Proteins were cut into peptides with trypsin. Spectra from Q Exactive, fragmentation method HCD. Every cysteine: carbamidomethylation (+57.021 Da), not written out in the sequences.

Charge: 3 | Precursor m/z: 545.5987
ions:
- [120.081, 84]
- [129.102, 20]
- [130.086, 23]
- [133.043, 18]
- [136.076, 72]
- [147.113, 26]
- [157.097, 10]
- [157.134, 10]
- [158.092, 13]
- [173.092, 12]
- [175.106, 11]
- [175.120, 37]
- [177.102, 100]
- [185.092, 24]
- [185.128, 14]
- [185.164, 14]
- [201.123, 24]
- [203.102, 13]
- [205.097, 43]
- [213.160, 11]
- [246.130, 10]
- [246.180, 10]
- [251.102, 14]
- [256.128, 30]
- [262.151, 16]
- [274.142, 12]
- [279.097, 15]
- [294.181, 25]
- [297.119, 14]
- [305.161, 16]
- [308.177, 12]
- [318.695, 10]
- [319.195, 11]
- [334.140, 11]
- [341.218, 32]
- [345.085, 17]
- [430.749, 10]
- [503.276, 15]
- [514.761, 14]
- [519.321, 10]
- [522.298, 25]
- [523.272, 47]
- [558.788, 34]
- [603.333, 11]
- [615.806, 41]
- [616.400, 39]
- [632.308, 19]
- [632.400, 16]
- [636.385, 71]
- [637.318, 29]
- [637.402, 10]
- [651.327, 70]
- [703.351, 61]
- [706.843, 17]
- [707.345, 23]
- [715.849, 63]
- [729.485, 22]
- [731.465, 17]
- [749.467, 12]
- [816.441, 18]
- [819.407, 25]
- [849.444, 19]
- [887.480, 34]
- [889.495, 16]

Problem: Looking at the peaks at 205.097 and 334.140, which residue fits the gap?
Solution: A gap of 129.043 fits glutamate (E), residue mass 129.043.

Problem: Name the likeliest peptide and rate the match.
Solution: GFEANAPAFDRHFR (confidence 99%)

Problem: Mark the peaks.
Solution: 120.081 Imm-F; 158.092 y1-17; 175.120 y1; 177.102 a2; 205.097 b2; 305.161 y2-17; 308.177 y4^2+; 334.140 b3; 514.761 y8-17^2+; 523.272 y8^2+; 558.788 y9^2+; 615.806 y10^2+; 651.327 y11^2+; 706.843 y12-18^2+; 707.345 y12-18^2+ isotope; 715.849 y12^2+

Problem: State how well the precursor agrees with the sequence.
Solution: Compared with the calculated m/z (545.5989), the error amounts to -0.4 ppm.

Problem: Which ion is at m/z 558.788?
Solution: The peak at m/z 558.788 is the ion y9^2+, which here means the last 9 residues (APAFDRHFR), charge 2+.